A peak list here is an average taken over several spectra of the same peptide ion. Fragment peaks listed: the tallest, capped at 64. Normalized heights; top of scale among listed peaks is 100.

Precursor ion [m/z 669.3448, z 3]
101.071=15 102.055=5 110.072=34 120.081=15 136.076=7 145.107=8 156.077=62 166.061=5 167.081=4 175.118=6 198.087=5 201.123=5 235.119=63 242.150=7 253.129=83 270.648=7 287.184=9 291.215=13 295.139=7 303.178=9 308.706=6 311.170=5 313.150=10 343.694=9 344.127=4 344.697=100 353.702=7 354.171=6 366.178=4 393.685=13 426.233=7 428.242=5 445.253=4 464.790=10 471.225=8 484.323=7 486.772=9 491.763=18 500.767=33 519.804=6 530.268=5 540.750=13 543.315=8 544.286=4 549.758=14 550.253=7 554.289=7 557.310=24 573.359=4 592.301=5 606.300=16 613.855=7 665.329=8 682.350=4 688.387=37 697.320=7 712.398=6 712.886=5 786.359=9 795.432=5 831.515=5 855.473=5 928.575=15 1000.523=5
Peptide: [+144.1021]-S[+79.9663]K[+144.1021]SDPSQLIQSLTPH, probability 0.50; [+144.1021]-SK[+144.1021]S[+79.9663]DPSQLIQSLTPH, probability 0.45
Protein match: Tumor necrosis factor alpha-induced protein 3 (Tnfaip3, Q60769) | Protein positions: 548-562
Fragment matches for the first candidate: 101.071 (immonium Q) | 110.072 (immonium H) | 145.107 (cleaved tag) | 156.077 (y1) | 201.123 (internal SL) | 235.119 (y2-H2O) | 242.150 (internal QL) | 253.129 (y2) | 287.184 (b3-H3PO4 2+) | 295.139 (internal PSQ-H2O) | 313.150 (internal PSQ) | 344.697 (b4-H3PO4 2+) | 354.171 (y3) | 393.685 (b4 2+) | 426.233 (internal PSQL) | 500.767 (b7-H3PO4 2+) | 540.750 (b7-H2O 2+) | 549.758 (b7 2+) | 550.253 (b7 2+ isotope) | 554.289 (y5) | 557.310 (b8-H3PO4 2+) | 573.359 (b3-H3PO4) | 606.300 (b8 2+) | 613.855 (b9-H3PO4 2+) | 665.329 (y6-NH3) | 682.350 (y6) | 688.387 (b4-H3PO4) | 786.359 (b4) | 795.432 (y7) | 1000.523 (b7-H3PO4)

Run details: Source species: Mus musculus. Fragmentation by HCD.